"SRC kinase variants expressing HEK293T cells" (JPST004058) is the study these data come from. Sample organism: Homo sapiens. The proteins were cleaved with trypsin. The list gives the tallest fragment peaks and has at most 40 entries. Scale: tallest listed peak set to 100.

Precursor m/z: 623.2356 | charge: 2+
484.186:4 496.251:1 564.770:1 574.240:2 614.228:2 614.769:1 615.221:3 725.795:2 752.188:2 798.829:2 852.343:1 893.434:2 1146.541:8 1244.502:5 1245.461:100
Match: YDDY[Phospho]DRYR (more likely than not); alternatively YDDYDRY[Phospho]R (less likely)
Positional isomers that this scan does not fully resolve.
From protein: Serine/arginine-rich splicing factor 10 (SRSF10, O75494) | Observed mass: 1244.457 Da
Annotated peaks for the leading candidate: y6++ (484.186) | prec-H3PO4++ (574.240) | prec-H2O++ (614.228) | b5 (752.188) | y5 (852.343) | prec (1245.461)